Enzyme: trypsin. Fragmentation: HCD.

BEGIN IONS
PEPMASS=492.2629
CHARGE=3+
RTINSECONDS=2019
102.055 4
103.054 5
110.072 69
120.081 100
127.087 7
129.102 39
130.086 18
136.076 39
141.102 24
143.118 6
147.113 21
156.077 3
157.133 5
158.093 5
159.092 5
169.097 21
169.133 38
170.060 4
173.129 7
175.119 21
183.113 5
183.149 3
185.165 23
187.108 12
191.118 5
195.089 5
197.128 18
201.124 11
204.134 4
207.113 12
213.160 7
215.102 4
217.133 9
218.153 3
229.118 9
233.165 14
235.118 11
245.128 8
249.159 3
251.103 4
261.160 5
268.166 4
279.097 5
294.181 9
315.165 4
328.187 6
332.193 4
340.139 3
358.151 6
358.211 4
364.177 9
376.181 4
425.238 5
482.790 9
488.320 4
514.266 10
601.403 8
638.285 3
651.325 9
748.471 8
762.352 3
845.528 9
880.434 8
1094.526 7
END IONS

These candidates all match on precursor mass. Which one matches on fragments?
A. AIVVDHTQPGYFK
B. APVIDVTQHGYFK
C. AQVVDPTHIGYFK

(B)

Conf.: very strong, 99%
Annotation:
m/z 147.113: y1
m/z 294.181: y2
m/z 514.266: y4
m/z 651.325: y5
m/z 880.434: y7
m/z 1094.526: y9
m/z 169.097: b2
m/z 268.166: b3
m/z 129.102: y1-H2O
m/z 130.086: y1-NH3
m/z 762.352: y6-NH3
m/z 141.102: a2
m/z 169.133: int. PV-CO
m/z 173.129: int. VT-CO
m/z 183.113: int. VT-H2O
m/z 185.165: int. VI-CO
m/z 187.108: int. DV-CO
m/z 195.089: int. HG
m/z 197.128: int. PV
m/z 201.124: int. VT
m/z 213.160: int. VI
m/z 215.102: int. DV
m/z 229.118: int. ID
m/z 328.187: int. VID
m/z 358.151: int. HGY
m/z 425.238: int. PVID
m/z 110.072: immonium H
m/z 120.081: immonium F
m/z 136.076: immonium Y